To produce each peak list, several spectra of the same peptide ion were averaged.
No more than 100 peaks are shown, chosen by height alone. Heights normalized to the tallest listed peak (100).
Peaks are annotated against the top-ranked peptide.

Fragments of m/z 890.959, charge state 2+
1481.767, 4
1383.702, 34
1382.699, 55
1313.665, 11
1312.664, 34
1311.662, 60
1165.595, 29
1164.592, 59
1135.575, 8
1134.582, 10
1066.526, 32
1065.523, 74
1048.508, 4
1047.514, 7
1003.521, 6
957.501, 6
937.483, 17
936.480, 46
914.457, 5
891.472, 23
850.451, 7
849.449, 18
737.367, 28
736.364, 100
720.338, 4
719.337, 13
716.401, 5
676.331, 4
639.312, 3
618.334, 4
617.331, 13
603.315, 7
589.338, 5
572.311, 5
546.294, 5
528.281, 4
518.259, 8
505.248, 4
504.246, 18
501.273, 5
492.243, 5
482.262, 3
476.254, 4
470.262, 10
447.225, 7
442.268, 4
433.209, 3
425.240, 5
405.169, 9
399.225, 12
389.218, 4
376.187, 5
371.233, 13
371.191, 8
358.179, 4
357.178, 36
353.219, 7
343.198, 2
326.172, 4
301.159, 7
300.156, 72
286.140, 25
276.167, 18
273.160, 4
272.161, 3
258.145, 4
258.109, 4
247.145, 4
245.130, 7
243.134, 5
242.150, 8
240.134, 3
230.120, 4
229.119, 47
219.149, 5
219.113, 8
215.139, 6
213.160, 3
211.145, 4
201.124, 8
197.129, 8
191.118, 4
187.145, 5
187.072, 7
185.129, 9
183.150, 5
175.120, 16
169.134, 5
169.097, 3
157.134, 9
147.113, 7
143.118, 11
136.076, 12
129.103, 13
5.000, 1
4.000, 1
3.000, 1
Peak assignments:
175.120	y1 +R
276.167	y2 +T
492.243	y4 +SE
639.312	y5 +F
736.364	y6 +P
849.449	y7 +I
936.480	y8 +S
1065.523	y9 +E
1164.592	y10 +V
1311.662	y11 +F
1382.699	y12 +A
1481.767	y13 +V
229.119	b2 +ID
300.156	b3 +A
399.225	b4 +V
470.262	b5 +A
617.331	b6 +F
716.401	b7 +V
719.337	y6-NH3
1047.514	y9-H2O
914.457	b9-H2O
201.124	a2
272.161	a3
371.233	a4
442.268	a5
589.338	a6
183.150	internal-IP-CO
187.072	internal-DA
191.118	internal-AF-CO
211.145	internal-IP
219.113	internal-AF
219.149	internal-FV-CO
242.150	internal-AVA
245.130	internal-PF
247.145	internal-FV
286.140	internal-DAV
357.178	internal-DAVA
358.179	internal-FVE-H2O
376.187	internal-FVE
389.218	internal-AVAF
447.225	internal-AFVE
230.120	b2 iso1
301.159	b3 iso1
618.334	b6 iso1
720.338	y6-NH3 iso1
737.367	y6 iso1
850.451	y7 iso1
937.483	y8 iso1
1048.508	y9-H2O iso1
1066.526	y9 iso1
1165.595	y10 iso1
1312.664	y11 iso1
1313.665	y11 iso2
1383.702	y12 iso1
Likeliest peptide: IDAVAFVESIPFSETR
Est. probability: 0.99
Theoretical neutral mass: 1779.9043 Da | Intensity explained: 79% | Cleavages seen: 13 of 15 | Protein: Soluble lytic murein transglycosylase (slt, P0AGC3) | Protein's organism: Escherichia coli | Order taken from the database: I1-D2, S13-E14

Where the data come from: The sample was taken from Escherichia coli. Ion dissociation was performed by HCD.